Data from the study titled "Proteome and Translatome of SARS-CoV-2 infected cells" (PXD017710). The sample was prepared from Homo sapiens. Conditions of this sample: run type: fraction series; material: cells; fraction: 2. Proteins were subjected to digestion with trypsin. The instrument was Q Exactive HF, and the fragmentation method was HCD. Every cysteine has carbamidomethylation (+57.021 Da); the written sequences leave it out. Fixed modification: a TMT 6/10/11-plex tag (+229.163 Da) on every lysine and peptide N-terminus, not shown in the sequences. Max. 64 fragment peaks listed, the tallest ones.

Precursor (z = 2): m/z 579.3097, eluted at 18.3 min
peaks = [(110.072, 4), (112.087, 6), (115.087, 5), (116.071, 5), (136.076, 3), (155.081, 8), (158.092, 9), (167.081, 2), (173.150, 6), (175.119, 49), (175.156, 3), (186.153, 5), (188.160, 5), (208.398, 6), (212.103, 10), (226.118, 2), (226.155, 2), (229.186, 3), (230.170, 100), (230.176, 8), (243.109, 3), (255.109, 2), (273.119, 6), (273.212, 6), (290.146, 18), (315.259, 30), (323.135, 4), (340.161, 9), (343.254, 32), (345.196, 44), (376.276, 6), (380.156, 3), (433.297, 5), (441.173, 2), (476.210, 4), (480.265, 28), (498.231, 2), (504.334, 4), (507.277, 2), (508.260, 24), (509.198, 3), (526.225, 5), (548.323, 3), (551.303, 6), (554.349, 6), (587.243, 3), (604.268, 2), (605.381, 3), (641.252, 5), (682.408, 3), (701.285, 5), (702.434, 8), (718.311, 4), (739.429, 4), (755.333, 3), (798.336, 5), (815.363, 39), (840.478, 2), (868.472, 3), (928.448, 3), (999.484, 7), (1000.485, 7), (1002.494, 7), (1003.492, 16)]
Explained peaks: whole tag at 230.17, y1+ at 175.12, y7+ at 815.36, b1+ at 343.25, a1+ at 315.26, y2+ at 290.15, y1-NH3+ at 158.09, internal-PNQ at 340.16, imm R-NH3 at 112.09, b3+ at 554.35, y2-NH3+ at 273.12, internal-PNQGED at 641.25, y7-NH3+ at 798.34, y6-NH3+ at 701.29, internal-PNQGE at 526.23, y6+ at 718.31, y4+ at 476.21, b5+ at 739.43, b4+ at 682.41, y5-NH3+ at 587.24, b6+ at 868.47, y5+ at 604.27, a6+ at 840.48
Best match: LPNQGEDR - 0.99
Modified residues: only the fixed ones; Chemical formula: C45[13C]4H81N14[15N]O17; Error: +0.8 ppm; Bonds covered: 7 of 7; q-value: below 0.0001